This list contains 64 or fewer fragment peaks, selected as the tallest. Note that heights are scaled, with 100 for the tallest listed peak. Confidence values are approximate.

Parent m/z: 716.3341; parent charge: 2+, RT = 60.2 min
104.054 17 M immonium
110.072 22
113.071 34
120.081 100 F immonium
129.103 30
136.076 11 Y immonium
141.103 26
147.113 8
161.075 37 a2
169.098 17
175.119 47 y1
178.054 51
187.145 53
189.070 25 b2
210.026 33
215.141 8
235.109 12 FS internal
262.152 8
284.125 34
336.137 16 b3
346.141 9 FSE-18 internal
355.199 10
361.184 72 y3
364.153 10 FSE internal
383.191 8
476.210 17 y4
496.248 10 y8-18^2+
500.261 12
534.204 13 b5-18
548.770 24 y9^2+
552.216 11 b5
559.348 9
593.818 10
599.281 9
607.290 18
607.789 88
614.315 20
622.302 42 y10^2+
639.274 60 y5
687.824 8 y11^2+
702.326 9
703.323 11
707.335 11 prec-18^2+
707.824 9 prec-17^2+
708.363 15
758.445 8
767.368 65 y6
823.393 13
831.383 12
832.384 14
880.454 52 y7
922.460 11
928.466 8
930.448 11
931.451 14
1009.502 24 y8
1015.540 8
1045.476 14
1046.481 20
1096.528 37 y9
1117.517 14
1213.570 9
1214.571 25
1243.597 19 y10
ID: GMFSEIKYDGER
How sure: confident
Modified residues: none | Precursor error: +2.5 ppm | Share of listed intensity explained: 51% | Bonds covered: 10 of 11 | Taxon: Homo sapiens | Measured neutral mass: 1430.654 Da

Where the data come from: The sample material stems from Homo sapiens. Tandem mass spectra were obtained by HCD.